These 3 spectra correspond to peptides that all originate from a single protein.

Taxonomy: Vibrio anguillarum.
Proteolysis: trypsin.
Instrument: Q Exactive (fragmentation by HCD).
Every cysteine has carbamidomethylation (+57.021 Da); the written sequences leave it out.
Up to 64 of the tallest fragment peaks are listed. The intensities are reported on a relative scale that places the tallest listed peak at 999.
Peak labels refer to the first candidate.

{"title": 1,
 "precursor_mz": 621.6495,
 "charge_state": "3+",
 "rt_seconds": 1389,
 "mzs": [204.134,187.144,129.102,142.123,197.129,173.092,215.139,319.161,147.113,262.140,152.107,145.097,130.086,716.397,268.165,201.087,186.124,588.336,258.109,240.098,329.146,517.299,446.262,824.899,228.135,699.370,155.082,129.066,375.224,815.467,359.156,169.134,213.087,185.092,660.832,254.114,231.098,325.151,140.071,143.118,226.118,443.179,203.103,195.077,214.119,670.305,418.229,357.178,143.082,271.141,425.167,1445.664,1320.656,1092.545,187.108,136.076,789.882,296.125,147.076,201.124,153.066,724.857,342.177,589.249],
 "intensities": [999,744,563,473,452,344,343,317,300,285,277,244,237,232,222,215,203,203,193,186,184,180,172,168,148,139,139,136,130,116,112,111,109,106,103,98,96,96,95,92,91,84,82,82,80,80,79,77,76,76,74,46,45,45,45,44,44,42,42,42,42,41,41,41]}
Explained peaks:
- 147.113: y1 +K
- 204.134: y2 +G
- 319.161: y3 +D
- 418.229: y4 +V
- 1092.545: y9
- 1320.656: y11 +LD
- 660.832: y11++
- 724.857: y12++ +Q
- 824.899: y14++ +AE
- 215.139: b2 +LT
- 129.102: y1-H2O
- 130.086: y1-NH3
- 186.124: y2-H2O
- 187.108: y2-NH3
- 197.129: b2-H2O
- 268.165: b3-H2O
- 187.144: a2
- 329.146: internal AEQ
- 357.178: internal QLD
Proposed peptides:
  LTAEQLDNFRQEVDGK [confident]

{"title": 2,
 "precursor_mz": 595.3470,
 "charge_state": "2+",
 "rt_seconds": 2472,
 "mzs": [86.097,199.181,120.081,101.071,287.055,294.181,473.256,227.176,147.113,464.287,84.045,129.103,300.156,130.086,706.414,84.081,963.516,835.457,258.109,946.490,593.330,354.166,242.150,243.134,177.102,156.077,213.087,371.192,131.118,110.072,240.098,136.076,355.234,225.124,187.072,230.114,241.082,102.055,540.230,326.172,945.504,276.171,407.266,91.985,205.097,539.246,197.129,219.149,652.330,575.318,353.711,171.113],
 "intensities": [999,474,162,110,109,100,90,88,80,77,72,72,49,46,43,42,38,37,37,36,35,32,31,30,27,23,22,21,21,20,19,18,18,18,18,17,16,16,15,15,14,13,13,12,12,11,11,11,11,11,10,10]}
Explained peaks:
- 147.113: y1 +K
- 294.181: y2 +F
- 407.266: y3 +L
- 464.287: y4 +G
- 593.330: y5 +E
- 706.414: y6 +L
- 353.711: y6++
- 835.457: y7 +E
- 963.516: y8 +Q
- 227.176: b2 +II
- 355.234: b3 +Q
- 129.103: y1-H2O
- 130.086: y1-NH3
- 276.171: y2-H2O
- 575.318: y5-H2O
- 945.504: y8-H2O
- 946.490: y8-NH3
- 473.256: y8-H2O++
- 199.181: a2
- 171.113: internal GL
- 187.072: internal EG
- 225.124: internal EL-H2O
- 230.114: internal QE-CO
- 240.098: internal QE-H2O
- 242.150: internal IQ
- 243.134: internal EL
- 258.109: internal QE
- 300.156: internal LEG
- 371.192: internal IQE
- 84.045: imm E-H2O
- 84.081: imm K-NH3
- 86.097: imm L/I
- 101.071: imm Q
- 102.055: imm E
- 120.081: imm F
Proposed peptides:
  IIQELEGLFK [confident]

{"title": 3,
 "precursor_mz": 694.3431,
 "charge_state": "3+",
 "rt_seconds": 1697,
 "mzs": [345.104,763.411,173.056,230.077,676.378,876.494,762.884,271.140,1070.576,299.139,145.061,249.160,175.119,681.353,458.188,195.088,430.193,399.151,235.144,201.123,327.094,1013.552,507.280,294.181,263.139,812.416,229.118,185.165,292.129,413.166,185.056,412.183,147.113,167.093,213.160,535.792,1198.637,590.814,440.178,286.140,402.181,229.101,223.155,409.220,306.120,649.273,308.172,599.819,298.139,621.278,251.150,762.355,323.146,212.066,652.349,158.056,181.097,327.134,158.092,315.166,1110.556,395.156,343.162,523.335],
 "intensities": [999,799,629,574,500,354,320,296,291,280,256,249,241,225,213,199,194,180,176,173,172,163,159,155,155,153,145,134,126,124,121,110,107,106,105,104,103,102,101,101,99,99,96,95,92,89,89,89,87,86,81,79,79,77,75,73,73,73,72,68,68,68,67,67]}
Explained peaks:
- 175.119: y1 +R
- 409.220: y3 +YA
- 676.378: y6 +PGI
- 763.411: y7 +S
- 876.494: y8 +I
- 1013.552: y9 +H
- 507.280: y9++
- 1070.576: y10 +G
- 535.792: y10++
- 1198.637: y11 +Q
- 599.819: y11++
- 681.353: y12++ +Y
- 762.884: y13++ +Y
- 812.416: y14++ +V
- 173.056: b2 +DG
- 230.077: b3 +G
- 345.104: b4 +D
- 458.188: b5 +L
- 158.092: y1-NH3
- 590.814: y11-H2O++
- 212.066: b3-H2O
- 327.094: b4-H2O
- 440.178: b5-H2O
- 145.061: a2
- 430.193: a5
- 167.093: internal GH-CO
- 185.165: internal LV-CO
- 195.088: internal GH
- 201.123: internal IS
- 213.160: internal LV
- 223.155: internal HI-CO
- 229.118: internal DL
- 235.144: internal VY-CO
- 251.150: internal HI
- 263.139: internal VY
- 286.140: internal GDL
- 292.129: internal YQ
- 299.139: internal YY-CO
- 308.172: internal GHI
- 323.146: internal QGH
- 327.134: internal YY
- 343.162: internal GGDL
Proposed peptides:
  DGGDLVYYQGHISPGIYAR [confident]

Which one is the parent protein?
Pyruvate dehydrogenase E1 component (aceE, A0A289G9Q7).

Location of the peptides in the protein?
DGGDLVYYQGHISPGIYAR (131-149), LTAEQLDNFRQEVDGK (156-171), IIQELEGLFK (273-282).

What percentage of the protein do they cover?
5% of the protein: 45 of 891 residues.